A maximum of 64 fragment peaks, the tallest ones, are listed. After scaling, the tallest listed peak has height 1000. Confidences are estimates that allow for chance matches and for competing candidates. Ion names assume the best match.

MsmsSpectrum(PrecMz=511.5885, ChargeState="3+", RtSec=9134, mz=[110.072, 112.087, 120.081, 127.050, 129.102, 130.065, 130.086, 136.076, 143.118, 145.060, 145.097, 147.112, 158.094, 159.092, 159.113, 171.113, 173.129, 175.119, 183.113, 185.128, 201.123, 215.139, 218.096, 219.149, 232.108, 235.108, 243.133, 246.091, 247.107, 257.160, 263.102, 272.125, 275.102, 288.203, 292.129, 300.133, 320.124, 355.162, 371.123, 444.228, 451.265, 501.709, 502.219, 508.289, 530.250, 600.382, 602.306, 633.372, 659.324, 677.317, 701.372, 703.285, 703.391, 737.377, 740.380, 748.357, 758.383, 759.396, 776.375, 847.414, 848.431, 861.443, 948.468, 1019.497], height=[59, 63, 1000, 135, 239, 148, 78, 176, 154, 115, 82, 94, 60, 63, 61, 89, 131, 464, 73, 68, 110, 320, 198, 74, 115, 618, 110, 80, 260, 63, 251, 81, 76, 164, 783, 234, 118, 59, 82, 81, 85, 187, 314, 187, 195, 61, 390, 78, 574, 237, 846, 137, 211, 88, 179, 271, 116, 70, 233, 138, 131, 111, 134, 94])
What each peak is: y1 = 175.119; y4 = 530.250; y5 = 677.317; y6 = 748.357; y7 = 861.443; y8 = 948.468; y9 = 1019.497; b2 = 243.133; y1-NH3 = 158.094; a2 = 215.139; GDV internal = 272.125; immonium H = 110.072; immonium R-NH3 = 112.087; immonium F = 120.081
ID: LEGDVASLAFSMHR
Chance of being right: 0.99
Molecular formula: C66H105N19O21S; Monoisotopic mass: 1531.7453 Da; Precursor mass error: -1.1 ppm; Matched intensity: 26%; Residues the ladder does not order: L1-E2, G3-V5, S11-H13

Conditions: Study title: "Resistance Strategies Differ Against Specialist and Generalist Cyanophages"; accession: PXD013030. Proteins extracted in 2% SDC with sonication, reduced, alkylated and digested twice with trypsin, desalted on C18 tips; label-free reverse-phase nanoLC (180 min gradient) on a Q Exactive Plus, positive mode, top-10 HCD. Experimental condition: organism: Synechococcus; treatment: cyanophage infection. Digestion: trypsin. Peptides were fragmented with HCD.